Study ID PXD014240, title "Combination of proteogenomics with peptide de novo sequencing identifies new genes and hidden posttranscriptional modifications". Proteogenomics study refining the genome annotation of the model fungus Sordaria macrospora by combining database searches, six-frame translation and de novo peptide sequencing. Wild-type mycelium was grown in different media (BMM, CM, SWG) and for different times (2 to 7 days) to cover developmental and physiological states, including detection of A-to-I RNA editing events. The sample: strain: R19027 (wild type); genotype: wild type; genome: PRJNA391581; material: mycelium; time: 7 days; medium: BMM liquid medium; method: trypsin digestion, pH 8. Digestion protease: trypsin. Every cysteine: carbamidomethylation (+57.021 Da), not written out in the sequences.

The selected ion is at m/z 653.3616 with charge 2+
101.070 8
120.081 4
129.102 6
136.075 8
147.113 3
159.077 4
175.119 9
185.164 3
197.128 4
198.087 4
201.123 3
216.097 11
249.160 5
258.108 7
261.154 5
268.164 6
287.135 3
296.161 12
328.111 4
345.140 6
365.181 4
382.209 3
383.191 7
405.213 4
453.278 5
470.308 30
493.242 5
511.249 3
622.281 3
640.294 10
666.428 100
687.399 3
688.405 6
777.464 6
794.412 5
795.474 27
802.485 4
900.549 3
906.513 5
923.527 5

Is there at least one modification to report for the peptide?
Yes, this peptide carries cyclisation to pyroglutamate on the N-terminus.

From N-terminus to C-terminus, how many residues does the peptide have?
Length: 12 residues.

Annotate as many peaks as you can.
{"y1": 175.119, "y4": 470.308, "y6": 666.428, "y7": 795.474, "y8": 923.527, "b3": 296.161, "b4": 383.191, "b5": 511.249, "b6": 640.294, "y4-NH3": 453.278, "y7-H2O": 777.464, "y8-NH3": 906.513, "b4-H2O": 365.181, "b5-H2O": 493.242, "b6-H2O": 622.281, "a2": 197.128, "a3": 268.164, "internal AS": 159.077, "internal SQ-H2O": 198.087, "internal SQ": 216.097, "internal QE": 258.108, "internal ASQ": 287.135, "internal SQE": 345.140, "Imm-Q": 101.070}

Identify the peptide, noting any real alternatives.
[Gln->pyro-Glu]-QLASQEPVPVVR
Estimated probability: 99%
Alternative assignments: nothing close

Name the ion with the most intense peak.
The signal at m/z 666.428 corresponds to y6, namely the last 6 residues (PVPVVR), charge 1+.

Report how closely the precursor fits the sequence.
Since the calculated m/z is 653.3617, the error works out to -0.2 ppm.

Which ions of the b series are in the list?
b3, b4, b5 and b6.

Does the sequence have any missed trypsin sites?
No.